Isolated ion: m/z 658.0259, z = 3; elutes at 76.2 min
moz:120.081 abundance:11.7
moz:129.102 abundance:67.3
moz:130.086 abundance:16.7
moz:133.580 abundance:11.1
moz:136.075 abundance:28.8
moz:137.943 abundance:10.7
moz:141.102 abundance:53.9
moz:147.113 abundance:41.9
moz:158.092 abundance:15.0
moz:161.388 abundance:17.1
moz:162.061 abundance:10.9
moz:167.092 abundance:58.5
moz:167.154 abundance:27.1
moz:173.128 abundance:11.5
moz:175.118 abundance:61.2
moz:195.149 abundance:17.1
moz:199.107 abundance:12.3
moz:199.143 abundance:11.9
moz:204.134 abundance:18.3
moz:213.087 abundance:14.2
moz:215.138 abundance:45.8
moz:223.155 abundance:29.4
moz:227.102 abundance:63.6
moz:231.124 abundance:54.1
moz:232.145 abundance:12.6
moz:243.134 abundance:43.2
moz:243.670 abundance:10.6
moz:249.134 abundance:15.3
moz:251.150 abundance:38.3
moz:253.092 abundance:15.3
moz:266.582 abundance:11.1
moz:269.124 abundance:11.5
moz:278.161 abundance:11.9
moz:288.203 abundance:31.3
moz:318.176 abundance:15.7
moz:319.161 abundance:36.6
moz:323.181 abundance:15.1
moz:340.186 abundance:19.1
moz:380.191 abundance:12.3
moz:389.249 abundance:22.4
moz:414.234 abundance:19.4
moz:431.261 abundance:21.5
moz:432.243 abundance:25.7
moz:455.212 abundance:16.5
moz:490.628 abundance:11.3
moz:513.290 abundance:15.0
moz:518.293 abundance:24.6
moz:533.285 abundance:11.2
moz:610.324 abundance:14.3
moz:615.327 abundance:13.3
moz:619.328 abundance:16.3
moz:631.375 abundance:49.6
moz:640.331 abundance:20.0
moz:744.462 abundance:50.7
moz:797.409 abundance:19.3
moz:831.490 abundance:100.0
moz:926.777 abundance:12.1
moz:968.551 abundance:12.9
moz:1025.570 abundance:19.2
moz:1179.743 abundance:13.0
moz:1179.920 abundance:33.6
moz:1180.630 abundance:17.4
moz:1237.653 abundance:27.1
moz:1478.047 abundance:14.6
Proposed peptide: KHLEINPDH(cam)SIIETLR - 0.90
Monoisotopic mass: 1971.0538 Da; Bond coverage: 11 of 15; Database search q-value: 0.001; Precursor neutral mass: 1971.056 Da; Stretches of unproven order: H2-L3, E4-N6, P7-D8
Peaks accounted for:
| m/z | ion |
|---|---|
| 158.092 | y1-NH3 |
| 175.118 | y1 |
| 249.134 | b2-NH3 |
| 288.203 | y2 |
| 380.191 | internal-HLE |
| 389.249 | y3 |
| 513.290 | y8^2 |
| 518.293 | y4 |
| 610.324 | y10-H2O^2 |
| 615.327 | y15^3 |
| 619.328 | y10^2 |
| 631.375 | y5 |
| 744.462 | y6 |
| 797.409 | y13^2 |
| 831.490 | y7 |
| 1025.570 | y8 |
| 1237.653 | y10 |

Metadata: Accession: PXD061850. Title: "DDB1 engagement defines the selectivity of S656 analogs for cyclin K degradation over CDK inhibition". Organism: Homo sapiens. Conditions of this sample: strain: OCI-AML5; material: cells. The protease used was trypsin. The fragmentation method was HCD, and the measurements were made on Q Exactive HF.